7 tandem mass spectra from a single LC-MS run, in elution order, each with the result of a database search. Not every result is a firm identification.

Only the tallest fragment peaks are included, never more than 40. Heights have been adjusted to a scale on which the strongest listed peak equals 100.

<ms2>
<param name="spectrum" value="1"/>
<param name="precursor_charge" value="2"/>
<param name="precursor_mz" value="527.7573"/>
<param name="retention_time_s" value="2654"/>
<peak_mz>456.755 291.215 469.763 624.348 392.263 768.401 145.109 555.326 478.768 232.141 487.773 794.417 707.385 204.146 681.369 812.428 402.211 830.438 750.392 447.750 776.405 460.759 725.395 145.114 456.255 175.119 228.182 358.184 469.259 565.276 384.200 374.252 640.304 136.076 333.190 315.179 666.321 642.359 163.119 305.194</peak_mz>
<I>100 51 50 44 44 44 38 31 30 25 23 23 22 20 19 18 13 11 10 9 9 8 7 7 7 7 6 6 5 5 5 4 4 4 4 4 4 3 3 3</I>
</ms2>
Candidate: none found

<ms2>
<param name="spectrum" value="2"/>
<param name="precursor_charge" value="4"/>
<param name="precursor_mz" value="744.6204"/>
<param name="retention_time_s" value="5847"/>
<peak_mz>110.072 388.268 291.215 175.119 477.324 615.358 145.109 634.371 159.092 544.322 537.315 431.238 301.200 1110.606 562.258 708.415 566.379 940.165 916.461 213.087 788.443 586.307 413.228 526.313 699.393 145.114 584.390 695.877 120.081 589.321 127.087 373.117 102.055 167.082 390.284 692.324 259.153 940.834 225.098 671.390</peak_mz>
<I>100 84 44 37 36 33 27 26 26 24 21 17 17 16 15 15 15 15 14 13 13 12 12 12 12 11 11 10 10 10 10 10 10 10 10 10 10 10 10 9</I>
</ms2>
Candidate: no peptide assigned

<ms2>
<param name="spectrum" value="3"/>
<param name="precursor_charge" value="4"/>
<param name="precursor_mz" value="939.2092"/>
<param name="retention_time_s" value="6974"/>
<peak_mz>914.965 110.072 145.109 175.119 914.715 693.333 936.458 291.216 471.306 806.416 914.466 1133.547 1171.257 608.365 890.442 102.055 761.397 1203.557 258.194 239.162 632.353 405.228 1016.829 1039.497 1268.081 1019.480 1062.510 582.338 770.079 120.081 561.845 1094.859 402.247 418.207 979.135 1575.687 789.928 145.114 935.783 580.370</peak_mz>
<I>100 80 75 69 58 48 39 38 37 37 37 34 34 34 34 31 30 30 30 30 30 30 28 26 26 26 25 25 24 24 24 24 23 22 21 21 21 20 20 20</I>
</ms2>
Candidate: unidentified

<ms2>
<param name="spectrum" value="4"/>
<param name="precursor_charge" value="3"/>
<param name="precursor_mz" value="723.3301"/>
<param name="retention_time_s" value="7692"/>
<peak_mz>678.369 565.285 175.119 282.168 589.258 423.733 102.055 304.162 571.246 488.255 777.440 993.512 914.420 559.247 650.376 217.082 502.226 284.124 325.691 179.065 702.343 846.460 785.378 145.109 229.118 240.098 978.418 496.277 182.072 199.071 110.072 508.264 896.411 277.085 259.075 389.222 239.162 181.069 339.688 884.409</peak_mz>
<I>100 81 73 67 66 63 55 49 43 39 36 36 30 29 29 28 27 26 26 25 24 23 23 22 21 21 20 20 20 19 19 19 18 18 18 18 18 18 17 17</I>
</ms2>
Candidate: unidentified

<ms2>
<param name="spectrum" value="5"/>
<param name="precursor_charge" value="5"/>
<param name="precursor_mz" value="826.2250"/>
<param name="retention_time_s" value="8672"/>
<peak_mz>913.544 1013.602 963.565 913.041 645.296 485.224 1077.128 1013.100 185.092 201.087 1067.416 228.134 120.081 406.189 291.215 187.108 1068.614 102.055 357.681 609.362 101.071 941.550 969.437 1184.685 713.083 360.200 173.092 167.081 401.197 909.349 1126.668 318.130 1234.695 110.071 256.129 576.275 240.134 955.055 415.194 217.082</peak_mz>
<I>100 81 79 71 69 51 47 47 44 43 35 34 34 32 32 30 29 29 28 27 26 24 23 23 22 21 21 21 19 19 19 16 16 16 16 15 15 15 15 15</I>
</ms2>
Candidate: not identified

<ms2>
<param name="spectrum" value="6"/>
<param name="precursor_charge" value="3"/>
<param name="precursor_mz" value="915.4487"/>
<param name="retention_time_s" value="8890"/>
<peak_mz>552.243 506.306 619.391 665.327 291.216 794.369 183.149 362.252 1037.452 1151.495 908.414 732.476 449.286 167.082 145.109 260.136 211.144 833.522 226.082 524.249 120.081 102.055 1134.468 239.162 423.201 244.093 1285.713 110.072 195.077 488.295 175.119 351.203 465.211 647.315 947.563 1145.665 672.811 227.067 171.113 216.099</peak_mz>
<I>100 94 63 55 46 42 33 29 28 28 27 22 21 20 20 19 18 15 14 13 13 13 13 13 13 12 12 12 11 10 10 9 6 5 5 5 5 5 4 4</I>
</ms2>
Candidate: no peptide assigned

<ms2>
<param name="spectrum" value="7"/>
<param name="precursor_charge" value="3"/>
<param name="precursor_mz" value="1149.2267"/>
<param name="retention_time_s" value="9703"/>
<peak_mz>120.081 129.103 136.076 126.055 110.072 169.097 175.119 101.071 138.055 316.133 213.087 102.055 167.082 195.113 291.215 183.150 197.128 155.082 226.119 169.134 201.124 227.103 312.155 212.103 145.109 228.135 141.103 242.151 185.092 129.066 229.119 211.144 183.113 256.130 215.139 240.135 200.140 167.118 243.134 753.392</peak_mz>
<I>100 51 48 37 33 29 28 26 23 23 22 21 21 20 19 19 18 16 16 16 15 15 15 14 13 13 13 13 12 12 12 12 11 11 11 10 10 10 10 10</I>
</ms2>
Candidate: unknown

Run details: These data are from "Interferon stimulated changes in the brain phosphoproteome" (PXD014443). Organism(s): Mus musculus. Conditions of this sample: material: primary astrocytes; extract: singly phosphorylated peptides; fraction: 2. enzyme=trypsin. The mass spectrometer used for acquisition was Q Exactive.